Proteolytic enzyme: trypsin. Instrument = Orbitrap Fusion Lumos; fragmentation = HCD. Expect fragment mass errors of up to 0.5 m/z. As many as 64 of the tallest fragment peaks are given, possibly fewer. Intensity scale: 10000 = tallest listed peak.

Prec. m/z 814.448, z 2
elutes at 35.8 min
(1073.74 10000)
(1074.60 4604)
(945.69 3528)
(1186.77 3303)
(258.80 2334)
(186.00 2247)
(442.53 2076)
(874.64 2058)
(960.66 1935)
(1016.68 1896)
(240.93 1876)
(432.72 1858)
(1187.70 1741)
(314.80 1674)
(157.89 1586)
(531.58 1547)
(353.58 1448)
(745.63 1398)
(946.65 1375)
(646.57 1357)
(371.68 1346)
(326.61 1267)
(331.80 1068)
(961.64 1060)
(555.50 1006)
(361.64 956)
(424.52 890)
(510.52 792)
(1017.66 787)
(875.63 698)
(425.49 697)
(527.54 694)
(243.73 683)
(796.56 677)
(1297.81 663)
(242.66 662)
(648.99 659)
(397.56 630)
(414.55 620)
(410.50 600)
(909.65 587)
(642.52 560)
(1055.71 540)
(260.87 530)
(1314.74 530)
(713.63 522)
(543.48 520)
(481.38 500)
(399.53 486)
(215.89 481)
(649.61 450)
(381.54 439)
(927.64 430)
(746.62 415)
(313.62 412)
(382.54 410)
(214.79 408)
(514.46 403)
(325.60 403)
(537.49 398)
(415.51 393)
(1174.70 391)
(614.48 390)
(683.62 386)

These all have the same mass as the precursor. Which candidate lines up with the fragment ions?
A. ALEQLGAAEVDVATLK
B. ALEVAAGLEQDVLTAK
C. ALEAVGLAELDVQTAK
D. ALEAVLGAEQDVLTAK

A, sequence ALEQLGAAEVDVATLK. The matched b and y ions number 15 for A, 8 for B, 1 for C and 4 for D.

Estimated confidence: 99%
Identified fragments: y11 = 1073.74, y11 13C = 1074.60, y9 = 945.69, y12 = 1186.77, b4 = 442.53, y8 = 874.64, y10 = 1016.68, y12 13C = 1187.70, y5 = 531.58, y7 = 745.63, y9 13C = 946.65, y6 = 646.57, b5 = 555.50, b4-H2O = 424.52, y10 13C = 1017.66, y8 13C = 875.63, a5 = 527.54, y13-NH3 = 1297.81, y11-H2O = 1055.71, y9-H2O = 927.64, y7 13C = 746.62, y5-NH3 = 514.46, b7 = 683.62